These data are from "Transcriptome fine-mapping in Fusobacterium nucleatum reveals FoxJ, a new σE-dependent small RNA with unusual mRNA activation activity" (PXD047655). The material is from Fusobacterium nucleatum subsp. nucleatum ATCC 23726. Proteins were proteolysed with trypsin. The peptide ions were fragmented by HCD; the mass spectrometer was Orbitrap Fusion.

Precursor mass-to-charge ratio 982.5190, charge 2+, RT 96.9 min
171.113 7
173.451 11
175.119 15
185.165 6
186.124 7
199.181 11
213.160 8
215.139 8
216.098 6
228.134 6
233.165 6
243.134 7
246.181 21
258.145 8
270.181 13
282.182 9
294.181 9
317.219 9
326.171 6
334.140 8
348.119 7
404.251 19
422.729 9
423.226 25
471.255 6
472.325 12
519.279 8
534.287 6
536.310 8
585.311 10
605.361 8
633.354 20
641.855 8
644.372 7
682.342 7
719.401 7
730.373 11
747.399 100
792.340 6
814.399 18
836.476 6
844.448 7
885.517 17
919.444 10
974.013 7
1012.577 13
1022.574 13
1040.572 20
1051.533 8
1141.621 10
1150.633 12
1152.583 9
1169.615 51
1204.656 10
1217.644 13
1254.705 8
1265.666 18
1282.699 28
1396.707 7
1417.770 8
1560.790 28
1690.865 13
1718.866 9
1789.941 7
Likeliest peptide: RVFMVNPPVELYDSAVK (0.99)
Mods: none
Chemical formula: C90H142N22O25S
Explained intensity: 68%
Backbone bonds with an ion: 12 of 16
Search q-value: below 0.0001
Source protein: Serine/threonine protein kinase (HMPREF0397_2114, D5RFX9)
Neutral mass: 1963.023 Da
Order not fixed by the main ion series: R1-M4, V16-K17
Assigned peaks: 246.181 -> y2 +VK, 317.219 -> y3 +A, 404.251 -> y4 +S, 519.279 -> y5 +D, 682.342 -> y6 +Y, 1217.644 -> y11, 534.287 -> b4, 633.354 -> b5 +V, 747.399 -> b6 +N, 844.448 -> b7 +P, 471.255 -> b8^2 +P, 1040.572 -> b9 +V, 1169.615 -> b10 +E, 585.311 -> b10^2, 1282.699 -> b11 +L, 641.855 -> b11^2, 1560.790 -> b13 +YD, 1718.866 -> b15 +SA, 1690.865 -> y15-H2O, 730.373 -> b6-NH3, 1152.583 -> b10-NH3, 1265.666 -> b11-NH3, 605.361 -> a5, 719.401 -> a6, 1012.577 -> a9, 1141.621 -> a10, 1254.705 -> a11, 974.013 -> precursor-NH3^2, 171.113 -> int. AV, 215.139 -> int. EL-CO, 243.134 -> int. EL, 258.145 -> int. SAV, 294.181 -> int. PPV, 326.171 -> int. PVE, 423.226 -> int. PPVE, 536.310 -> int. PPVEL